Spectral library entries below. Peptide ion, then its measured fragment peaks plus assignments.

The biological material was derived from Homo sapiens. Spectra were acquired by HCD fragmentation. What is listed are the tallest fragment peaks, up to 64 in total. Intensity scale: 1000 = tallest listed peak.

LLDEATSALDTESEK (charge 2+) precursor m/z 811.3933
129.102 ... 53 y(1)-H2O, 130.086 ... 47 y(1)-NH3, 147.112 ... 79 y(1), 185.128 ... 37 int. AL, 199.180 ... 1000 a(2)
201.087 ... 50 int. EA, 201.124 ... 41 int. LD-CO, 217.082 ... 102 int. DT, 227.175 ... 417 b(2), 229.118 ... 120 int. LD
245.076 ... 388 int. DE, 256.093 ... 31, 276.155 ... 46 y(2), 284.124 ... 40, 298.103 ... 32 int. DEA-H2O
316.114 ... 407 int. DEA, 330.166 ... 38 int. LDT, 342.202 ... 397 b(3), 358.160 ... 122 int. LDE, 363.187 ... 218 y(3)
383.191 ... 34, 399.150 ... 87, 401.203 ... 35 int. ALDT, 408.211 ... 42, 417.160 ... 61 int. DEAT
429.197 ... 203 int. LDEA, 443.250 ... 68 a(4), 471.245 ... 123 b(4), 474.217 ... 37 y(4)-H2O, 488.234 ... 35
492.230 ... 94 y(4), 497.258 ... 44, 512.234 ... 85, 514.286 ... 67 a(5), 530.243 ... 38
542.282 ... 77 b(5), 557.221 ... 30, 567.269 ... 36 y(11)-H2O++, 593.277 ... 317 y(5), 599.261 ... 47
625.316 ... 39 b(6)-H2O, 670.301 ... 34, 688.315 ... 43, 689.309 ... 66 y(13)-H2O++, 689.799 ... 43 y(13)-NH3++
708.303 ... 300 y(6), 745.843 ... 31 y(14)-H2O++, 783.385 ... 33 b(8)-H2O, 802.396 ... 54, 802.886 ... 34 p-NH3++
821.387 ... 432 y(7), 892.424 ... 391 y(8), 961.439 ... 40 y(9)-H2O, 979.455 ... 712 y(9), 1062.494 ... 62 y(10)-H2O
1080.504 ... 926 y(10), 1133.538 ... 77 y(11)-H2O, 1151.541 ... 456 y(11), 1262.575 ... 56 y(12)-H2O, 1263.558 ... 38 y(12)-NH3
1280.581 ... 197 y(12), 1377.595 ... 79 y(13)-H2O, 1395.610 ... 619 y(13), 1508.672 ... 36
Confidence in the match: almost certain, 99%